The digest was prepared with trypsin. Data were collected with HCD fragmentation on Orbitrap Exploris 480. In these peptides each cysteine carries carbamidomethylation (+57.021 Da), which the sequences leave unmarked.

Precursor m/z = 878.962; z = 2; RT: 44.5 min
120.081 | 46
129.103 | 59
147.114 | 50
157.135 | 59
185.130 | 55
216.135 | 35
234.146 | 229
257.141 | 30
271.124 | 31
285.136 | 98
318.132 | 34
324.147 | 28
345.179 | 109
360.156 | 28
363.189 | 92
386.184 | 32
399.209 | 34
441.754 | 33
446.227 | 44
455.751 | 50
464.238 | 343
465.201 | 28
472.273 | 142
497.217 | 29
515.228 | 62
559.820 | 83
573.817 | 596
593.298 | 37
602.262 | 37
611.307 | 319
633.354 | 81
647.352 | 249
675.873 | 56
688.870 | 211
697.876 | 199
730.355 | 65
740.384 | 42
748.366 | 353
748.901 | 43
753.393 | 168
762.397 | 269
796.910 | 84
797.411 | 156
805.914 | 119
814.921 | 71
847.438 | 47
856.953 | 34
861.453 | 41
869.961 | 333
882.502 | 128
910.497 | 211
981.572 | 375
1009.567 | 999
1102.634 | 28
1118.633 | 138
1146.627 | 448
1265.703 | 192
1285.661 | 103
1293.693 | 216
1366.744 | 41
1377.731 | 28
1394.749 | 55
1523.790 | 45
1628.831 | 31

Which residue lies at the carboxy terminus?
Lysine, written K.

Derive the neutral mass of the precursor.
1755.909 Da, i.e. (m/z − 1.00728) × 2.

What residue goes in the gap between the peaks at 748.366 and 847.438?
The distance between the peaks is 99.072, which fits the residue mass of valine (V), 99.068.

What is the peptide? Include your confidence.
{"AIMRPNNLVHFTESK": 0.99}

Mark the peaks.
mz,ion
147.114,y1
234.146,y2
363.189,y3
464.238,y4
611.307,y5
748.366,y6
847.438,y7
1285.661,y11
185.130,b2
472.273,b4
797.411,b7
399.209,b7++
910.497,b8
455.751,b8++
1009.567,b9
1146.627,b10
573.817,b10++
1293.693,b11
647.352,b11++
1394.749,b12
697.876,b12++
1523.790,b13
762.397,b13++
805.914,b14++
129.103,y1-H2O
216.135,y2-H2O
345.179,y3-H2O
446.227,y4-H2O
593.298,y5-H2O
730.355,y6-H2O
688.870,b12-H2O++
753.393,b13-H2O++
796.910,b14-H2O++
157.135,a2
882.502,a8
981.572,a9
1118.633,a10
1265.703,a11
1366.744,a12
869.961,precursor-H2O++
257.141,internal-HF-CO
285.136,internal-HF
318.132,internal-TES
386.184,internal-HFT
465.201,internal-FTES
515.228,internal-HFTE
120.081,Imm-F